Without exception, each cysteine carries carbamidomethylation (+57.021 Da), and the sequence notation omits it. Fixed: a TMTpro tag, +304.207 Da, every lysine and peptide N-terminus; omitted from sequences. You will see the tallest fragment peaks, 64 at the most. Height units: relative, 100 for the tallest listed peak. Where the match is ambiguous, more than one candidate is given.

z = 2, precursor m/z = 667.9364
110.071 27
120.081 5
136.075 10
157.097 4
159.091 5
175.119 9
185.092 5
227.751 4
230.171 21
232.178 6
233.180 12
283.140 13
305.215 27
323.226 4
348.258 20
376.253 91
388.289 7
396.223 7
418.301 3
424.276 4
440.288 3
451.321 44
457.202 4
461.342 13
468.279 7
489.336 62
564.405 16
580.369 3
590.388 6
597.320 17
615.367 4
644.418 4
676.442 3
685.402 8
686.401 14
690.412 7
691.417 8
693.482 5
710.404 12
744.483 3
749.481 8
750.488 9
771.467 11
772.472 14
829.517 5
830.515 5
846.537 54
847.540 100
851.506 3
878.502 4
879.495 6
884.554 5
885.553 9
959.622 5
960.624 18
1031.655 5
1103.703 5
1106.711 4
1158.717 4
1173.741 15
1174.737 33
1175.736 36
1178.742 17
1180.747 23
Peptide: ALPGQLK
Assignment confidence: 0.60
Next best: -
Observed mass: 1333.858 Da
Ions assigned: b1 (376.253) | b2 (489.336) | y5 (846.537) | y1 (451.321) | whole tag (305.215) | a1 (348.258) | y2 (564.405) | a2 (461.342) | int PGQ (283.140) | b5 (771.467) | y4 (749.481) | int LPGQ (396.223) | y6 (959.622) | b6 (884.554) | y5-17+i (830.515) | y5-17 (829.517)

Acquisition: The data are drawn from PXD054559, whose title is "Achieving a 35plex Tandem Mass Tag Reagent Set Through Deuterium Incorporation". The sample is from Homo sapiens. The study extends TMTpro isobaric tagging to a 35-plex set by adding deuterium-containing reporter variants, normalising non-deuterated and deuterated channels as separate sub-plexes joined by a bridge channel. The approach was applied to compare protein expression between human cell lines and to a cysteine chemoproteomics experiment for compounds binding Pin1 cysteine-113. Conditions of this sample: material: cells. Protease used: trypsin. Fragmentation by HCD.